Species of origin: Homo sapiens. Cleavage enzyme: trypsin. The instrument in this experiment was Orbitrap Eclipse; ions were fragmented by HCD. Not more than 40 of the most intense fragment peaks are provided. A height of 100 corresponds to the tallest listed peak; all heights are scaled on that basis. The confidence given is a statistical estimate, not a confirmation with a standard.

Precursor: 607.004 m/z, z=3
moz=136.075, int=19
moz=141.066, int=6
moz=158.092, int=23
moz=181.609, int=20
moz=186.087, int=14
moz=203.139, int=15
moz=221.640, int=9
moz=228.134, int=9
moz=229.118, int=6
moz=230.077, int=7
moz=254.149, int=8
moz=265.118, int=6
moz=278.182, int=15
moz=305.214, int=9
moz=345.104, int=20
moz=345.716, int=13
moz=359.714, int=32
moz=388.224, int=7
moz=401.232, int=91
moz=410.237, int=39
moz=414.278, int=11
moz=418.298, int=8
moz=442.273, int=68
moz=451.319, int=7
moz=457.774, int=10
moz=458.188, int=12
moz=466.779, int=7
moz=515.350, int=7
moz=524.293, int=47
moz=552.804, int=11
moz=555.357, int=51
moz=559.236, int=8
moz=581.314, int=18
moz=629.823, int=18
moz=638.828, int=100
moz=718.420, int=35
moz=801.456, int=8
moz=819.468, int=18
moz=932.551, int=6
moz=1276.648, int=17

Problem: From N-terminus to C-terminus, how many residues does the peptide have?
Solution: Peptide length = 14 residues.

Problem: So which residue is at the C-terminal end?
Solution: L/I, leucine or isoleucine.

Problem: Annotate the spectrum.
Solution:
203.139 y2 +AL
442.273 b1 +(tmtpro)-H
221.640 b1 2+
555.357 b2 +L
278.182 b2 2+
718.420 b3 +Y
359.714 b3 2+
819.468 b4 +T
410.237 b4 2+
932.551 b5 +L
466.779 b5 2+
524.293 b6 2+ +D
552.804 b7 2+ +G
581.314 b8 2+ +G
1276.648 b9 +D
638.828 b9 2+
801.456 b4-H2O
401.232 b4-H2O 2+
457.774 b5-H2O 2+
629.823 b9-H2O 2+
414.278 a1
158.092 internal NA-CO
186.087 internal NA
228.134 internal IN
229.118 internal LD
230.077 internal DGG
265.118 internal YT
345.104 internal DGGD
136.075 immonium Y
305.214 tag ion

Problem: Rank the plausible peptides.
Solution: (tmtpro)-HLYTLDGGDIINAL
Probability: 99%

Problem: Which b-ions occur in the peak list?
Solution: b1, b2, b3, b4, b5, b6, b7, b8 and b9.

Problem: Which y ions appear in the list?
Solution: y2.

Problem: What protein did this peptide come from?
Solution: Small ribosomal subunit protein RACK1 (RACK1, P63244), residues 226 to 239.

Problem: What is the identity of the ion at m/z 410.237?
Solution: That peak, m/z 410.237, is b4 2+: the first 4 residues (HLYT), charge 2+.